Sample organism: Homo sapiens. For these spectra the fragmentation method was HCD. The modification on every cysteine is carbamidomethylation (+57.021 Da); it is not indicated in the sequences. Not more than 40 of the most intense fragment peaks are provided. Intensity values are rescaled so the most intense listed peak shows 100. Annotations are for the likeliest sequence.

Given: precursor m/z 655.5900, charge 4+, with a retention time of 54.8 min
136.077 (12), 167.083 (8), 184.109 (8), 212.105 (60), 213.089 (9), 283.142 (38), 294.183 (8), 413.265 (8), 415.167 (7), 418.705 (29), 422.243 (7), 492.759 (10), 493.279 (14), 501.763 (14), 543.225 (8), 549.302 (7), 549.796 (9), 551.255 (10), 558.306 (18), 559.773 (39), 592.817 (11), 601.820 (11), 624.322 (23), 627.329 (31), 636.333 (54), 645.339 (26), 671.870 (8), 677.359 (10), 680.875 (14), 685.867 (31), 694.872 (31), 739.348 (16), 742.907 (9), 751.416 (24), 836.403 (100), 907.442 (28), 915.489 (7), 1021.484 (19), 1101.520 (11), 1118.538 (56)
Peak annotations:
- 836.40: y7+
- 212.11: internal-PN
- 1118.54: y10+
- 636.33: b12-H2O++
- 559.77: y10++
- 283.14: internal-PNA
- 685.87: b13-H2O++
- 694.87: b13++
- 418.71: y7++
- 907.44: y8+
- 645.34: b12++
- 751.42: b14++
- 624.32: y5+
- 1021.48: y9+
- 558.31: b10++
- 739.35: y6+
- 493.28: y4+
- 501.76: b9++
- 136.08: immonium Y
- 601.82: b11++
- 592.82: b11-H2O++
- 1101.52: y10-NH3+
- 492.76: b9-H2O++
- 551.26: y10-NH3++
- 213.09: internal-PD
- 742.91: b14-NH3++
- 549.80: b10-NH3++
- 184.11: internal-PN-CO
- 294.18: y2+
- 543.23: internal-PDMAQ
- 413.27: b3+
- 549.30: b10-H2O++
- 415.17: internal-APDM
- 915.49: b8+
- 422.24: y3+
Proposed sequence: RKQPAGNYSLSSVLPNAPDMAQFK
Confidence in the match: 90%
Other candidates: none found
PTMs: none; Error: +1.3 ppm; Cleavages seen: 16 of 23; Protein match: ADP-ribosylation factor GTPase-activating protein 3 (ARFGAP3, Q9NP61); Residues: 466-489; Species: Homo sapiens; Residues the ladder does not order: R1-Q3, P4-Y8, F23-K24